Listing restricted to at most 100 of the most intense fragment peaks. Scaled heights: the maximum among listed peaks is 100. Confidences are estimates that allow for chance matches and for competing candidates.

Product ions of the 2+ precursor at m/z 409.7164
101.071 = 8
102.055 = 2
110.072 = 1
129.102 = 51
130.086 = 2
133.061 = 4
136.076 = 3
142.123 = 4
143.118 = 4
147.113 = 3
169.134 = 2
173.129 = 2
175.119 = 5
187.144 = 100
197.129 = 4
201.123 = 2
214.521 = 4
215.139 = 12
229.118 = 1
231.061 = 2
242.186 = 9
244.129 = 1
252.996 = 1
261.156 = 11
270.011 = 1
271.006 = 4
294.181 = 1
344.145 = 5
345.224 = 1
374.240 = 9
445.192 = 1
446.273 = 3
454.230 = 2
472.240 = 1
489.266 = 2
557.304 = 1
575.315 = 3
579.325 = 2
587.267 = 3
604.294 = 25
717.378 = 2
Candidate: TIDDLKN - confident, 99%
PTMs: none; Chemical formula: C34H59N9O14; Error: +0.1 ppm; Matched intensity: 64%; Bond coverage: 6 of 6; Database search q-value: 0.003; Protein: Keratin, type I cytoskeletal 10 (KRT10, P13645); Neutral mass: 817.418 Da; Specificity: one end was not made by the enzyme; Residues the ladder does not order: none
Peak labels:
133.06 → y1
187.14 → a2
197.13 → b2-H2O
201.12 → internal-ID-CO
215.14 → b2
229.12 → internal-ID
231.06 → internal-DD
242.19 → internal-LK
244.13 → y2-NH3
261.16 → y2
344.15 → internal-IDD
374.24 → y3
445.19 → b4
472.24 → y4-NH3
489.27 → y4
587.27 → y5-NH3
604.29 → y5
717.38 → y6

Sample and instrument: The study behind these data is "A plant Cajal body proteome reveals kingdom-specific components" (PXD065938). Sample from Nicotiana benthamiana. The peptides come from proteins digested with trypsin. Fragment m/z values are singly charged equivalents where a charge could be assigned, and as recorded otherwise.